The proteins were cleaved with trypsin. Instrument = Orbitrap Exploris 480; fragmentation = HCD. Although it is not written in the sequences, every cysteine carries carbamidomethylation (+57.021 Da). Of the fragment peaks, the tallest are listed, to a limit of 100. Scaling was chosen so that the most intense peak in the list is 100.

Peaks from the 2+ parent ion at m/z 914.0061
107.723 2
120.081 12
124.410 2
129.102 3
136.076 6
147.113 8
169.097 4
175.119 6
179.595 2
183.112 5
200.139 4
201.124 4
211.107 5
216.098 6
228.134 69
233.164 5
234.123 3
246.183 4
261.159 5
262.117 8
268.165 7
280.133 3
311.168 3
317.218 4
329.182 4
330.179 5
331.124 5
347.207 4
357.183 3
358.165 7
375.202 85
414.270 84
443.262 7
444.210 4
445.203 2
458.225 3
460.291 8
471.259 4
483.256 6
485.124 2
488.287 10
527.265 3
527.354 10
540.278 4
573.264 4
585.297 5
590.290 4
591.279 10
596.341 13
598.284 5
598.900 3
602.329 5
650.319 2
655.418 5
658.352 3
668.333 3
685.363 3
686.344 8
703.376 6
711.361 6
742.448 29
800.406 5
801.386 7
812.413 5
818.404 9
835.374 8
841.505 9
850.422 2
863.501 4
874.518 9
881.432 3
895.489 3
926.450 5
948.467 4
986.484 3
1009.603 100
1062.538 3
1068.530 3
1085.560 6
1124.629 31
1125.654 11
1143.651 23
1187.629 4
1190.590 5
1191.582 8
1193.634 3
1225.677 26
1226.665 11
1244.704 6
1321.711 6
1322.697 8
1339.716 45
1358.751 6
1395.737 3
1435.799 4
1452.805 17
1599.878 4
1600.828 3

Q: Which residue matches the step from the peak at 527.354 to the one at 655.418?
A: The gap amounts to 128.064; the matching residue is glutamine (Q) at residue mass 128.059.

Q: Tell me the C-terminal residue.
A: It is lysine (K).

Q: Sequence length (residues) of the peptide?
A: It has 17 residues.

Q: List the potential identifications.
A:
1) INFLNTDPAVSQIPAVK | secure, 99%

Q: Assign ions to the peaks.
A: 1009.603 -> y10; 375.202 -> b3; 414.270 -> y4; 228.134 -> b2; 1339.716 -> y13; 1124.629 -> y11; 742.448 -> y7; 1225.677 -> y12; 1452.805 -> y14; 596.341 -> internal PAVSQI; 120.081 -> imm(F); 488.287 -> b4; 527.354 -> y5; 818.404 -> b7; 460.291 -> a4; 1322.697 -> y13-NH3; 262.117 -> internal NF; 147.113 -> y1; 686.344 -> b6-NH3; 268.165 -> internal PAV; 483.256 -> internal PAVSQ; 1321.711 -> y13-H2O; 216.098 -> internal NT; 703.376 -> b6; 1085.560 -> b10; 331.124 -> internal NTD; 261.159 -> internal FL; 211.107 -> b2-NH3; 655.418 -> y6; 233.164 -> internal FL-CO; 602.329 -> b5; 585.297 -> b5-NH3; 347.207 -> a3; 200.139 -> a2; 1599.878 -> y15; 317.218 -> y3; 329.182 -> internal LNT; 246.183 -> y2; 444.210 -> internal LNTD; 169.097 -> internal PA; 471.259 -> b4-NH3; 685.363 -> b6-H2O; 986.484 -> b9; 1068.530 -> b10-NH3; 129.102 -> y1-H2O; 234.123 -> internal NF-CO; 1395.737 -> b13-H2O

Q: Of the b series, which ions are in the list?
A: b2, b3, b4, b5, b6, b7, b9 and b10.

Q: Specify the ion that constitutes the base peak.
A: The ion observed at m/z 1009.603 is y10. It represents the last 10 residues (PAVSQIPAVK), charge 1+.

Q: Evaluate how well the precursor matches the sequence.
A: Calculation gives m/z 914.0042, hence an error of +2.1 ppm.